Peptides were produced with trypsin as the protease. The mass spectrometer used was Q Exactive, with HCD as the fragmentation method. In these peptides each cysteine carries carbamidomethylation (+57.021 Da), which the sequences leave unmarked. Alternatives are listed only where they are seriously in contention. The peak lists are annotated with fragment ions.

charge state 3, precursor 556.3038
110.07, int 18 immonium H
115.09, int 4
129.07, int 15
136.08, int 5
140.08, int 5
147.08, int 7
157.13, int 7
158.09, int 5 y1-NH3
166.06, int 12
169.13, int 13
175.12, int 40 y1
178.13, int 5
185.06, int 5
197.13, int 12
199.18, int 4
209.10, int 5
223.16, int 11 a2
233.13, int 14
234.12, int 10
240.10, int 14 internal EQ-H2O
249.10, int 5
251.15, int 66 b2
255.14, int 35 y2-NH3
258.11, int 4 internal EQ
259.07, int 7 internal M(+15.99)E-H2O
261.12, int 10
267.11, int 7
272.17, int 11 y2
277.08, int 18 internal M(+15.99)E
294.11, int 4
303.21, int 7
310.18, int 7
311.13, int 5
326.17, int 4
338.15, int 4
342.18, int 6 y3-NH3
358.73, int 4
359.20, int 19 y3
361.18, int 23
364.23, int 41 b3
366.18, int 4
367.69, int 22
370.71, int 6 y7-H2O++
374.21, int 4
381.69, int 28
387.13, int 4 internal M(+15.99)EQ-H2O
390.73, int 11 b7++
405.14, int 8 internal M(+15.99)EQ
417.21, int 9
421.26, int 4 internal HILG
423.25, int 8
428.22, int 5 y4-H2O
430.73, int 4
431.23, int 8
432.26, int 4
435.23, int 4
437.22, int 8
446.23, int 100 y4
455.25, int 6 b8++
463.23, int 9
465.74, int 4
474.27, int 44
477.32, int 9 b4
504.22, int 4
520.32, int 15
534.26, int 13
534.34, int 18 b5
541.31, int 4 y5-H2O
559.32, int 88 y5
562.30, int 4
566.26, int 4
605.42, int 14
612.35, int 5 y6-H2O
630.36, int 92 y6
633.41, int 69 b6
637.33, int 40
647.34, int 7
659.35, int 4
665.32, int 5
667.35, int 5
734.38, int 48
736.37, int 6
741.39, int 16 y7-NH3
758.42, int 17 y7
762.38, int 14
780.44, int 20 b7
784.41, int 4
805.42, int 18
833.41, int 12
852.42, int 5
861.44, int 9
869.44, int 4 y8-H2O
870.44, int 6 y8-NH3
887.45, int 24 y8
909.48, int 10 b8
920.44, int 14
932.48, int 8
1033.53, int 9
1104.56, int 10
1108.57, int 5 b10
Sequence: LHILGVM(+15.99)EQAISSPR
Probability correct: 99%
Other contenders: none found
Mods: oxidation on M7 | Formula: C72H123N21O22S | Intensity explained: 57% | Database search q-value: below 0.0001 | Stretches of unproven order: L1-H2